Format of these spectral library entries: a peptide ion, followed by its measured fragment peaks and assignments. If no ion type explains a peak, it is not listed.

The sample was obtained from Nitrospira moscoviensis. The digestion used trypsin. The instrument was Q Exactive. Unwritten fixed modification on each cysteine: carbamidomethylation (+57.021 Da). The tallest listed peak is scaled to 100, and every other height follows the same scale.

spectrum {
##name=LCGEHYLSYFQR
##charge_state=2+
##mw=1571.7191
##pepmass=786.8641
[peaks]
110.071[76] (imm H) / 112.087[14] (imm R-NH3) / 120.080[20] (imm F) /
136.075[27] (imm Y) / 158.090[7] (y1-NH3) / 175.118[58] (y1) /
246.125[14] (a2) / 267.108[8] (internal EH) / 273.133[16] (internal HY-CO) /
274.121[26] (b2) / 286.148[12] (y2-NH3) / 301.128[20] (internal HY) /
303.175[10] (y2) / 324.129[17] (internal GEH) / 331.143[11] (b3) /
347.101[14] (internal CGE) / 450.245[14] (y3) / 484.161[9] (internal CGEH) /
557.276[28] (y8²⁺) / 569.247[17] (a5) / 597.246[26] (b5) /
613.306[25] (y4) / 650.308[14] (y10²⁺) / 700.340[61] (y5) /
730.324[34] (y11²⁺) / 732.311[17] (a6) / 760.309[26] (b6) /
813.420[91] (y6) / 976.482[100] (y7) / 1113.531[39] (y8) /
1299.599[24] (y10)
}
Conf.: 99%

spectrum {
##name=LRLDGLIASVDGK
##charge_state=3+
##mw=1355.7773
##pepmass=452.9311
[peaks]
129.102[26] (y1-H2O) / 130.086[8] (y1-NH3) / 131.081[8] (internal AS-CO) /
147.112[17] (y1) / 157.133[8] (internal IA-CO) / 159.076[8] (internal AS) /
185.128[8] (internal IA) / 186.123[8] (y2-H2O) / 187.107[35] (y2-NH3) /
204.133[65] (y2) / 215.101[20] (internal VD) / 253.165[13] (b2-NH3) /
270.190[6] (b2) / 301.150[9] (y3-H2O) / 319.159[40] (y3) /
418.229[15] (y4) / 498.301[16] (b4) / 505.258[39] (y5) /
555.322[52] (b5) / 558.287[10] (y6-H2O) / 576.296[51] (y6) /
640.411[64] (a6) / 668.405[100] (b6) / 781.486[10] (b7)
}
Conf.: 99%